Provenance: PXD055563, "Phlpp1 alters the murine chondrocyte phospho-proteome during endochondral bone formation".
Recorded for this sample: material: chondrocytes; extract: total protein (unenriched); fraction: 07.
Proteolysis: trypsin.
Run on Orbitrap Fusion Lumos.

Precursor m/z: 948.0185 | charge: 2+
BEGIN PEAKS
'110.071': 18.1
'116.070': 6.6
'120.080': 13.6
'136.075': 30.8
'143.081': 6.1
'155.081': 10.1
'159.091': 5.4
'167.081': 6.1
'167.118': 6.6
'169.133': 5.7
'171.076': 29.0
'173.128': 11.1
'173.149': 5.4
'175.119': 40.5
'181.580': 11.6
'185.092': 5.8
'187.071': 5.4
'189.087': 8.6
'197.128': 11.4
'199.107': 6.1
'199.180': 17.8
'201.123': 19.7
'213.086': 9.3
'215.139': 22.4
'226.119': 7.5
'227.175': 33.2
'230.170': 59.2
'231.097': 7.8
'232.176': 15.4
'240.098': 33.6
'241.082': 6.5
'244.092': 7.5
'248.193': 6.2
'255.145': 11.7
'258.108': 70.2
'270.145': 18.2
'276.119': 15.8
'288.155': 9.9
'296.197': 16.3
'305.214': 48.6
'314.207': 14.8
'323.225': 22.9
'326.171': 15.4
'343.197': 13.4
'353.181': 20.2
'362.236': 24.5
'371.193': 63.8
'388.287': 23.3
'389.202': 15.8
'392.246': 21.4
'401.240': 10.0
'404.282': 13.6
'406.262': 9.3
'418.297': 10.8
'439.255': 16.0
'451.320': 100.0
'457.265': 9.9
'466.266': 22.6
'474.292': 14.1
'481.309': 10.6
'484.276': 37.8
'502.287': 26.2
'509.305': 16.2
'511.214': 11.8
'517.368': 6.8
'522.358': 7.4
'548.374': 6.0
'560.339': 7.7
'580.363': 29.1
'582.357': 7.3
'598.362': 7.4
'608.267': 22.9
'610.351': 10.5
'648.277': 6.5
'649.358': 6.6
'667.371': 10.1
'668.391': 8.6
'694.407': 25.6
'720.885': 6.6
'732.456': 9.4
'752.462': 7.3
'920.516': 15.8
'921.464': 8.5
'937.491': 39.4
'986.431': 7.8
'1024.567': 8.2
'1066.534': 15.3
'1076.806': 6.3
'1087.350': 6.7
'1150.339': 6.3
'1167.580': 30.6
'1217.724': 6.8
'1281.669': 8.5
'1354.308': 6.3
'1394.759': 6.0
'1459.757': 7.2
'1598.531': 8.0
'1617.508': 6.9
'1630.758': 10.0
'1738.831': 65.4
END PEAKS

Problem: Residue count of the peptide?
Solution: Residue count: 14.

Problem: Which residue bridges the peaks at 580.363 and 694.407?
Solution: The gap is 114.044, which matches asparagine (N), residue mass 114.043.

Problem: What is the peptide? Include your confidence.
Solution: TSSLLILTENENEK[TMTpro] - 0.99

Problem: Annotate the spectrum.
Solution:
- y1, 451.320
- b3-H2O, 258.108
- b4-H2O, 371.193
- tag ion, 305.214
- y5, 937.491
- b5-H2O, 484.276
- y7, 1167.580
- y2, 580.363
- b2-H2O, 171.076
- b5, 502.287
- y3, 694.407
- int SSL-H2O, 270.145
- int SLL-H2O, 296.197
- b4, 389.202
- b3, 276.119
- y6, 1066.534
- int SLL, 314.207
- a5, 474.292
- int SSLL, 401.240
- int ILTE, 457.265
- int SSL, 288.155
- b2, 189.087

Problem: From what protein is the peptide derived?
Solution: Serine/threonine-protein kinase MRCK beta (Cdc42bpb, Q7TT50), residues 1190 to 1203.

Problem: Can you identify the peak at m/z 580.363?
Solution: Peak at m/z 580.363, assigned y2: the last 2 residues (EK), charge 1+.

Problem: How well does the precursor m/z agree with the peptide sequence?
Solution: The m/z calculates to 948.0183, so the error is +0.2 ppm.

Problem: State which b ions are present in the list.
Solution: b2, b3, b4 and b5.